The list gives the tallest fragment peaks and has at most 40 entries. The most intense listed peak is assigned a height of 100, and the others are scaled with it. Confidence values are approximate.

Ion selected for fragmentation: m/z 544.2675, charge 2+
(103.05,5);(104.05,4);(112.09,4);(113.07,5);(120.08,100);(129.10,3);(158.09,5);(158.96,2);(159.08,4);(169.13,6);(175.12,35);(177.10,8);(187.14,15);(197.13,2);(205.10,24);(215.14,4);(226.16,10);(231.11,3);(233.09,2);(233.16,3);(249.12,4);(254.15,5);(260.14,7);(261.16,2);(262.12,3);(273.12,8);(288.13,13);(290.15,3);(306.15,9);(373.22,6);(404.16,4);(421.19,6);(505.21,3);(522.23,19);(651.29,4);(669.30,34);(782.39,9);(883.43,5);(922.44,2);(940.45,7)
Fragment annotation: 104.05 is imm M; 112.09 is imm R-17; 120.08 is imm F; 158.09 is y1-17; 159.08 is internal GT; 175.12 is y1; 177.10 is a2; 187.14 is internal TL-28; 197.13 is internal TL-18; 205.10 is b2; 215.14 is internal TL; 231.11 is internal FT-18; 233.09 is internal TM; 233.16 is internal LF-28; 249.12 is internal FT; 261.16 is internal LF; 273.12 is y2-17; 288.13 is b3-18; 290.15 is y2; 306.15 is b3; 404.16 is y3-17; 421.19 is y3; 505.21 is y4-17; 522.23 is y4; 651.29 is y5-18; 669.30 is y5; 782.39 is y6; 883.43 is y7; 922.44 is y8-18; 940.45 is y8
Matches:
- FGTLFTMDR - very strong
Mods: none; Calculated monoisotopic mass: 1086.5168 Da; Mass error: +3.3 ppm; Matched intensity: 87%; Cleavages seen: 8 of 8; Protein: Transforming growth factor-beta-induced protein ig-h3 (Tgfbi, P82198); Residues: 488-496; Measured neutral mass: 1086.520 Da; Order taken from the database: none

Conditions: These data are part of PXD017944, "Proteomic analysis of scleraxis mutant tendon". Sample source (organism): Mus musculus. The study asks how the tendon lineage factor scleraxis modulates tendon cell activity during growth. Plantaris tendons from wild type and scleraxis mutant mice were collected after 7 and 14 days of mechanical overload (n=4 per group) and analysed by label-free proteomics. Digested with trypsin. Measurements were performed with Q Exactive as the instrument.